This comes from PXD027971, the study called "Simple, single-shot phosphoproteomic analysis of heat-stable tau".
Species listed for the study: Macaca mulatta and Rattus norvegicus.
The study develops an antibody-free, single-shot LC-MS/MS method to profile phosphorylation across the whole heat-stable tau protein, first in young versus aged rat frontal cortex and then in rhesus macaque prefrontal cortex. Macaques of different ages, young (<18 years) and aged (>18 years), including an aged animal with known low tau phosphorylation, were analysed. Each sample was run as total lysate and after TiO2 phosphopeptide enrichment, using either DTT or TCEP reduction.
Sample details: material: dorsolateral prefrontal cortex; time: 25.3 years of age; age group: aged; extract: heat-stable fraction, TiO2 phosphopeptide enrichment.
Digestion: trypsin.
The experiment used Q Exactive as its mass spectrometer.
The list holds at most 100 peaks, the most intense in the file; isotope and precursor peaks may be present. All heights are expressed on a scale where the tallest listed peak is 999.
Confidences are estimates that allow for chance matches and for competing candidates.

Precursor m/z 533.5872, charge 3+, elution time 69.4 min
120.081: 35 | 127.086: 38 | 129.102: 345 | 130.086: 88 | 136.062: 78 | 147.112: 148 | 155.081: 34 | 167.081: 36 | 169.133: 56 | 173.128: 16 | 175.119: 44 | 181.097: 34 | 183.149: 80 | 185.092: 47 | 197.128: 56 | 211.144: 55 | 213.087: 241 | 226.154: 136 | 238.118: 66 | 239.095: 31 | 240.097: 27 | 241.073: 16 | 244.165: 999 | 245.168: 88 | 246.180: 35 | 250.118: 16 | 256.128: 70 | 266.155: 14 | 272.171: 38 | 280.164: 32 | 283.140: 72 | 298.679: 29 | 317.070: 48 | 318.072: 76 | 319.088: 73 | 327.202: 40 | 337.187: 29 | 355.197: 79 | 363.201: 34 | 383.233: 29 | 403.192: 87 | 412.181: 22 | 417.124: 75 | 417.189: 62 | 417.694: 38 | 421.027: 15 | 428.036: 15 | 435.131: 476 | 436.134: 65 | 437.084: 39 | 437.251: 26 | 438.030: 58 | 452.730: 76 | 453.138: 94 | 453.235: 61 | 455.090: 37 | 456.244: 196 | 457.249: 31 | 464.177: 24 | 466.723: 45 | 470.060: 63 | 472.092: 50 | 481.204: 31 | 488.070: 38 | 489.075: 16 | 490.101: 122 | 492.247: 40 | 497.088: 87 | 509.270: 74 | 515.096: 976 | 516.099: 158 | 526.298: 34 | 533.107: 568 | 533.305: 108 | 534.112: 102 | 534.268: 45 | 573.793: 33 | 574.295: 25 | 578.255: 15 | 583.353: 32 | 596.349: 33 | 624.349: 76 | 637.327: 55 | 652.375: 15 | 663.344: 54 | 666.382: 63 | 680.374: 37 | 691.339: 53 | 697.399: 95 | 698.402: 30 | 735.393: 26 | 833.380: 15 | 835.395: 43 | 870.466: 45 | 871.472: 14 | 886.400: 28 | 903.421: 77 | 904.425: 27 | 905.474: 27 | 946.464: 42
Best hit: VPSAPGQES[Phospho]PIPDPK
How sure: firm
Bonds covered: 9 of 14
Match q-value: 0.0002
Order taken from the database: V1-P2, S3-A4, P5-G6, P10-I11, P12-D13
Labelled peaks:
mz,ion
244.165,y2
129.102,y1-H2O
456.244,y4
147.112,y1
226.154,y2-H2O
245.168,y2 13C
130.086,y1-NH3
355.197,b4
509.270,b6
283.140,internal PGQ
256.128,internal PSA
238.118,internal PSA-H2O
666.382,y6
417.189,y7^2+
197.128,b2
169.133,a2
637.327,b7
835.395,b9-H3PO4
327.202,a4
417.694,y7^2+ 13C
573.793,y11-H3PO4^2+
457.249,y4 13C
337.187,b4-H2O
574.295,y11-H3PO4^2+ 13C
412.181,internal PGQE
833.380,y7